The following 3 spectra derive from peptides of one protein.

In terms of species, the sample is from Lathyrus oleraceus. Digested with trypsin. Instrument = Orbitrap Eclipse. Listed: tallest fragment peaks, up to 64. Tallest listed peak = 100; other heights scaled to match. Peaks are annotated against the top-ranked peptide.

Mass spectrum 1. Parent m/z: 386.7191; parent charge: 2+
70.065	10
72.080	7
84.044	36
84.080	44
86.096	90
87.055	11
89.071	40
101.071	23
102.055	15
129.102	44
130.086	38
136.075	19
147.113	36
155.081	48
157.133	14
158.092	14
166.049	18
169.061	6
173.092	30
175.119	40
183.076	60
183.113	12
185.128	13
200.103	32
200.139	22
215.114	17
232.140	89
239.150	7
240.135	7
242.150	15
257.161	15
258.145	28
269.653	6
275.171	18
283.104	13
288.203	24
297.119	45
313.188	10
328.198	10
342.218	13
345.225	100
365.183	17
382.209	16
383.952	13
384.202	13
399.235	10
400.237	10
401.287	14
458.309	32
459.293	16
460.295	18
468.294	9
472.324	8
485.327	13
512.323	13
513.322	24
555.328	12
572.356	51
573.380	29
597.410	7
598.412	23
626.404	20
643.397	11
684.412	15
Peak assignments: y1 = 175.12; y2 = 232.14; y3 = 345.23; y4 = 458.31; y5 = 572.36; y1-NH3 = 158.09; y2-NH3 = 215.11; y3-NH3 = 328.20; y5-NH3 = 555.33; b2-H2O = 183.08; b3-H2O = 297.12; a1 = 102.06; a2 = 173.09; immonium E-H2O = 84.04; immonium L/I = 86.10; immonium N = 87.06
Sequences that fit:
#1 EANIIGR	99%

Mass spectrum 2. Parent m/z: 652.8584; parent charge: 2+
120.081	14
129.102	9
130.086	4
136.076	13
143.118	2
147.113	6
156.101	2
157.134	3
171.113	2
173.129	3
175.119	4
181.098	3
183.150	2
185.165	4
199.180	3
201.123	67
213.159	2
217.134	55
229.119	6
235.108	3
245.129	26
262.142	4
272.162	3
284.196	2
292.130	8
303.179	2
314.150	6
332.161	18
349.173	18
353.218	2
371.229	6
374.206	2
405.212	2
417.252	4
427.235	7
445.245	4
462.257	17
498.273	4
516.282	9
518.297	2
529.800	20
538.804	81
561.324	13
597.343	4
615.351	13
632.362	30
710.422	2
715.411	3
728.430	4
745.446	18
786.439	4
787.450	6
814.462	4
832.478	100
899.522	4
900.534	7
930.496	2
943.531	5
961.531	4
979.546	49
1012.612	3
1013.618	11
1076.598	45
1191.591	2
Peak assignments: y1 = 147.11; y2 = 262.14; y3 = 349.17; y4 = 462.26; y5 = 561.32; y6 = 632.36; y7 = 745.45; y8 = 832.48; y9 = 979.55; y10 = 1076.60; y10 2+ = 538.80; b2 = 229.12; y1-H2O = 129.10; y1-NH3 = 130.09; y8-H2O = 814.46; y9-H2O = 961.53; y10-H2O 2+ = 529.80; a2 = 201.12; internal-AV-CO = 143.12; internal-AV = 171.11; internal-VI-CO = 185.17; internal-VI = 213.16; internal-PF-CO = 217.13; internal-FS = 235.11; internal-PF = 245.13; internal-SIA = 272.16; internal-IAV = 284.20; internal-PFS-H2O = 314.15; internal-PFS = 332.16; internal-SIAV = 371.23; internal-IPFS = 445.25; internal-PFSIA = 516.28; internal-PFSIAV = 615.35; immonium F = 120.08
Sequences that fit:
#1 DIPFSIAVISDK	99%

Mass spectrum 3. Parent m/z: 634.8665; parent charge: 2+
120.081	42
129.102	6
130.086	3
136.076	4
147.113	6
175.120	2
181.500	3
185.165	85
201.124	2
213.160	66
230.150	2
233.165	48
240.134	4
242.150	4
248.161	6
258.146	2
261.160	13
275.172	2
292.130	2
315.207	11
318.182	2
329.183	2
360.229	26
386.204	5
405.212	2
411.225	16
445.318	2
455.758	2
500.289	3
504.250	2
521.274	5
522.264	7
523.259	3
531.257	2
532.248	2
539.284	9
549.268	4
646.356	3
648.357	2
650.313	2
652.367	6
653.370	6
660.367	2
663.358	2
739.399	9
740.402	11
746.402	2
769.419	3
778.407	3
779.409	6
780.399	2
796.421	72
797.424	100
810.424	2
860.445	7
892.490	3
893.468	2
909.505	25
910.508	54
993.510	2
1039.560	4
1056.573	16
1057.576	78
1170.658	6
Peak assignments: y1 = 147.11; y2 = 248.16; y3 = 411.23; y4 = 539.28; y5 = 652.37; y6 = 739.40; y7 = 796.42; y8 = 909.51; y9 = 1056.57; b2 = 213.16; b3 = 360.23; y1-H2O = 129.10; y1-NH3 = 130.09; y2-H2O = 230.15; y4-H2O = 521.27; y7-H2O = 778.41; a2 = 185.17; internal-SL = 201.12; internal-LF-CO = 233.17; internal-IGS-H2O = 240.13; internal-LQ = 242.15; internal-IGS = 258.15; internal-LF = 261.16; internal-QY = 292.13; internal-FIG = 318.18; internal-SLQ = 329.18; internal-GSLQ = 386.20; internal-LQY = 405.21; immonium F = 120.08; immonium Y = 136.08
Sequences that fit:
#1 VLFIGSLQYTK	99%

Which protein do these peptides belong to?
RCK N-terminal domain-containing protein (KIW84_063574, A0A9D4W978, Pisum sativum).

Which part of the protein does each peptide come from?
VLFIGSLQYTK (519-529), EANIIGR (632-638), DIPFSIAVISDK (674-685).

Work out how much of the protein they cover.
That is 30 of 850 residues, so 4%.